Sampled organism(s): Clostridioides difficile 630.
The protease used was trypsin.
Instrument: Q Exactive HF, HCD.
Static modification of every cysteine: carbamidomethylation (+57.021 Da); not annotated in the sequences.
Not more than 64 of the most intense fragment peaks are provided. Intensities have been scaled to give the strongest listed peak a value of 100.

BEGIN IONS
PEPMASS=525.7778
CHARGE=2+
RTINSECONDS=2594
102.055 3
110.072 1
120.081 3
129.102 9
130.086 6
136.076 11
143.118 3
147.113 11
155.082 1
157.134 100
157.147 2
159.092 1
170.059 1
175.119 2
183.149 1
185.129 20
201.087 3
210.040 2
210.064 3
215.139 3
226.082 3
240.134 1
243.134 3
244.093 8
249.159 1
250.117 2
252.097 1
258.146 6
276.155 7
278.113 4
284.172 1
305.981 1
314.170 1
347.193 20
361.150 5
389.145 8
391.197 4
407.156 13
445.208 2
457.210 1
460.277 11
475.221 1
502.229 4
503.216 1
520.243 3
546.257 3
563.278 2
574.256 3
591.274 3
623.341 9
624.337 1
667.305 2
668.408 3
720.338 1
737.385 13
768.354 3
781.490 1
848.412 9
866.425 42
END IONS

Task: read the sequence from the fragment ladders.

In neutral form, the 2+ precursor at m/z 525.7778 has a mass of 1049.541 Da.

y ions, from the C-terminus, starting at water plus a proton (19.018):
y1 147.113: +128.095 = K
y2 276.155: +129.042 = E
y3 347.193: +71.038 = A
y4 460.277: +113.084 = L/I
y5 623.341: +163.064 = Y
y6 737.385: +114.044 = N
y7 866.425: +129.040 = E
End of the y ladder to MH+: 184.12 = a mass that would fit A + L/I

b series | from N-terminus | start H+ (1.007):
b2 185.129: +184.122 = a mass that would fit A + L/I
b3 314.170: +129.041 = E
b5 591.274: +277.104 = a mass that would fit N + Y

From these steps alone: [gap 184.122]ENYLAEK. Leu and Ile weigh the same, so both are written L.

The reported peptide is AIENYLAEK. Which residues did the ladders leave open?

184.122 = AI (calculated 184.121)
The peptide's calculated mass is 1049.539 Da.

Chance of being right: 99%
Ions assigned: 157.134 (a2) | 866.425 (y7) | 185.129 (b2) | 347.193 (y3) | 407.156 (ENY internal) | 737.385 (y6) | 460.277 (y4) | 136.076 (Y immonium) | 147.113 (y1) | 129.102 (y1-18) | 848.412 (y7-18) | 623.341 (y5) | 389.145 (ENY-18 internal) | 244.093 (EN internal) | 276.155 (y2) | 130.086 (y1-17) | 258.146 (y2-18) | 391.197 (NYL internal) | 278.113 (NY internal) | 102.055 (E immonium) | 591.274 (b5) | 226.082 (EN-18 internal) | 520.243 (IENY internal) | 201.087 (AE internal) | 574.256 (b5-17) | 243.134 (IE internal) | 215.139 (IE-28 internal) | 250.117 (NY-28 internal) | 314.170 (b3)